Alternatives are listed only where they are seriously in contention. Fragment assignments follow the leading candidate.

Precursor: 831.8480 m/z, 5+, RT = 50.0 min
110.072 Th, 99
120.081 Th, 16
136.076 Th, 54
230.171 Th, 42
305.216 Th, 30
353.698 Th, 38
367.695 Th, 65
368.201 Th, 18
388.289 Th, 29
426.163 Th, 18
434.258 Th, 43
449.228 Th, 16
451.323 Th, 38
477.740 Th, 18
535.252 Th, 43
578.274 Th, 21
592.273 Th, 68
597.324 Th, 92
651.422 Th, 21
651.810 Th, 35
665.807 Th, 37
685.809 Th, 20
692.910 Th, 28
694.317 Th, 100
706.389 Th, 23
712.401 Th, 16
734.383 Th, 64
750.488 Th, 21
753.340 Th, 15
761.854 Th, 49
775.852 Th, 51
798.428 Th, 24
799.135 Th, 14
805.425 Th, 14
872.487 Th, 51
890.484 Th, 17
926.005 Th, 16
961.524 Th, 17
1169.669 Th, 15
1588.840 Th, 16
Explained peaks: 451.323 y1 +K[TMTpro], 692.910 y6++, 872.487 y9++ +PFD, 434.258 b1 +[TMTpro]-E, 597.324 b2 +Y, 734.383 b3 +H, 367.695 b3++, 449.228 b4++ +Y, 477.740 b5++ +G, 706.389 a3, 651.422 int AFK[TMTpro], 750.488 int VAFK[TMTpro], 110.072 H immonium, 120.081 F immonium, 136.076 Y immonium, 305.216 tag ion
Hits:
#1 [TMTpro]-EYHYGNNFGYIVAFK[TMTpro]PFDGEEWK[TMTpro]K[TMTpro], 0.90
Mods: a TMTpro tag on the N-terminus, a TMTpro tag on K15, a TMTpro tag on K23 and a TMTpro tag on K24; Chemical formula: C173[13C]28H288N36[15N]8O50; Bond coverage: 8 of 23; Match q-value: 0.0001; Source protein: Contactin-1 (Cntn1, P12960); Observed mass: 4154.204 Da; Order not fixed by the main ion series: N6-K15, P16-D18, G19-K23

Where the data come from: The specimen is from Mus musculus. Digestion protease: trypsin. MS instrument: Orbitrap Fusion Lumos.